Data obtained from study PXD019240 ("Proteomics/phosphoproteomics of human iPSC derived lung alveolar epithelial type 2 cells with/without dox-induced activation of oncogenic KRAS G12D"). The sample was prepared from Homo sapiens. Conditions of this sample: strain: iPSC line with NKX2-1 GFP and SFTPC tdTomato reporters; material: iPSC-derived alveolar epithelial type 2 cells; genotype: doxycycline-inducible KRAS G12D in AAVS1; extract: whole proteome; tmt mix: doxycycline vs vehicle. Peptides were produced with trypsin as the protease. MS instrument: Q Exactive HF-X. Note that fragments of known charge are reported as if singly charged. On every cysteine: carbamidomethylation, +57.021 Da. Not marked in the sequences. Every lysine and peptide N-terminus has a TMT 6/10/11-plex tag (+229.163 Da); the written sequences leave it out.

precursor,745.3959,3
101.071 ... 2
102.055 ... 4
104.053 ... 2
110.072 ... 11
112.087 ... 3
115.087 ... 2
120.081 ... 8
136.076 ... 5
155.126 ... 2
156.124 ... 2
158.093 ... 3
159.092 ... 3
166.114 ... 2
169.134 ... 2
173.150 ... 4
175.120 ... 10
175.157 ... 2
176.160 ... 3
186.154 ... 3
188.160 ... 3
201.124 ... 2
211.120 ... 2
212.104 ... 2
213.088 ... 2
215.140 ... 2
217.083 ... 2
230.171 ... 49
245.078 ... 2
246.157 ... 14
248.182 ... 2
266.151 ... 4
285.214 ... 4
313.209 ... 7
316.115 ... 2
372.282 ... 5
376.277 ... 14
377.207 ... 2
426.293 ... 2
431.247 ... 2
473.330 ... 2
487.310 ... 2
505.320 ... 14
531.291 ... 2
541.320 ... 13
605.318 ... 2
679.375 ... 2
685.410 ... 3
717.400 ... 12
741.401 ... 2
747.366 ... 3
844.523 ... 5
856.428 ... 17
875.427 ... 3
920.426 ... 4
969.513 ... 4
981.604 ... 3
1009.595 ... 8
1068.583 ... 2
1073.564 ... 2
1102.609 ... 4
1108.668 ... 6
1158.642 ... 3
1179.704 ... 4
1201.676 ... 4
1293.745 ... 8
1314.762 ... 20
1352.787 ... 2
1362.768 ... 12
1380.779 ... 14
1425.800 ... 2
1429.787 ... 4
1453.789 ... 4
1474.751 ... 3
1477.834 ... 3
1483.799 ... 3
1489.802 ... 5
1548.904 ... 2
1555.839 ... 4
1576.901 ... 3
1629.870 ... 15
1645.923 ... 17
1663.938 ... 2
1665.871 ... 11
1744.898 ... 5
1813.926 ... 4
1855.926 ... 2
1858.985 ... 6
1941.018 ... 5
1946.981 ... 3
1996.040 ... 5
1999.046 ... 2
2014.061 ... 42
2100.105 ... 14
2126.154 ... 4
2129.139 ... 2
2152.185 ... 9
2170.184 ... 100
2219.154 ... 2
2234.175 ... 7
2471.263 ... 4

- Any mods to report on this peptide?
  Yes. Modification entry: oxidation on M1.

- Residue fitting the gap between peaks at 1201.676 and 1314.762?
  Gap: 113.086 | Match: leucine or isoleucine (L/I) | Residue mass: 113.084

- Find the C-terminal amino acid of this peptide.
  That is lysine (K).

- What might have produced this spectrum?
  M[+15.9949]LDAEDIVGTARPDEK [secure]

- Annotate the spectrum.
  y1 = 376.28 | y2 = 505.32 | y4 = 717.40 | y8 = 1102.61 | y9 = 1201.68 | y10 = 1314.76 | y11 = 1429.79 | y13 = 1629.87 | y14 = 1744.90 | b1 = 377.21 | b3 = 605.32 | b6 = 920.43 | y2-H2O = 487.31 | b2-CH4SO = 426.29 | b3-CH4SO = 541.32 | b5-CH4SO = 741.40 | b7-CH4SO = 969.51 | b8-CH4SO = 1068.58 | b12-CH4SO = 1453.79 | b14-CH4SO = 1665.87 | b14-H2O++ = 856.43 | prec = 2234.18 | Imm-E = 102.06 | Imm-M = 104.05 | Imm-R-NH3 = 112.09 | whole tag = 230.17

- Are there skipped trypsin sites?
  No.

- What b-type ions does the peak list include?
  b1, b3 and b6.